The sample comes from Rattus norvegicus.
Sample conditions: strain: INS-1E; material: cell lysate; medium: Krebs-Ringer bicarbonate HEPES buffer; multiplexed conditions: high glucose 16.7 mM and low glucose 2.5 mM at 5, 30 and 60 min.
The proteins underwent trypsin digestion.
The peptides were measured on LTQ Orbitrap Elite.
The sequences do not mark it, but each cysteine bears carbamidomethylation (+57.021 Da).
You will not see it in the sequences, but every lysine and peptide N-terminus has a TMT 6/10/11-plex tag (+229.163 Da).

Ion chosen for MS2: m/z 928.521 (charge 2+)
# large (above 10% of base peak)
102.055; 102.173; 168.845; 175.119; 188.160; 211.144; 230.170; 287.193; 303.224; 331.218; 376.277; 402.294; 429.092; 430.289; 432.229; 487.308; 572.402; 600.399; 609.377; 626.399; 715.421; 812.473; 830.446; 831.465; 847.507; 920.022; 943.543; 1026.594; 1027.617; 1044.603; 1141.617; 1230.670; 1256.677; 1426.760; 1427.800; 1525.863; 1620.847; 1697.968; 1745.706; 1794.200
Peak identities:
- imm E, 102.055
- y1, 175.119
- internal PL, 211.144
- intact tag, 230.170
- a1, 303.224
- b1, 331.218
- a2, 402.294
- b2, 430.289
- b3, 487.308
- b4, 600.399
- y5-NH3, 609.377
- y5, 626.399
- b5, 715.421
- y7, 812.473
- b6, 830.446
- b7, 943.543
- y9, 1026.594
- y10, 1141.617
- y13, 1426.760
Top hit: TVGIDDLTGEPLIQR
Estimated confidence: very high
Intensity explained: 63% | Order taken from the database: G9-E10, P11-Q14